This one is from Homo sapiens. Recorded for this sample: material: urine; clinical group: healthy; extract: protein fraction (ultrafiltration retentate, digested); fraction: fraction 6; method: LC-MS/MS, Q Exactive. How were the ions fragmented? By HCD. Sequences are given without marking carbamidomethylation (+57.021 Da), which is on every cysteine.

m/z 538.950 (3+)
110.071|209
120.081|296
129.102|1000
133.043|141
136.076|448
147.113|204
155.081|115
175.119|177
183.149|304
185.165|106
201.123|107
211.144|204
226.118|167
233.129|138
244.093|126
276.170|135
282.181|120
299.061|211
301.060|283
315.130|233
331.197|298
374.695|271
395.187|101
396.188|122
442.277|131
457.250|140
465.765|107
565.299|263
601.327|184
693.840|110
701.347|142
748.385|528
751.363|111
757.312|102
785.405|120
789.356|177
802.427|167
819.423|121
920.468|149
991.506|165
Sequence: QDAVPLATAPGHGPQR, probability 99%
PTMs: none
Chemical formula: C69H111N23O22
Bonds covered: 9 of 15
From protein: Tyrosine-protein kinase receptor UFO (AXL, P30530)
Location: 175-190
Neutral mass: 1613.828 Da
Order not shown by the fragments: Q1-D2, P5-L6, P10-H12, G13-Q15
Identified fragments:
748.385	y7
374.695	y7^2
315.130	b3
110.071	imm. H
601.327	y12^2
175.119	y1
226.118	internal-APG
991.506	y10
920.468	y9
457.250	y4
244.093	b2
396.188	b4-H2O
819.423	y8
282.181	internal-PLA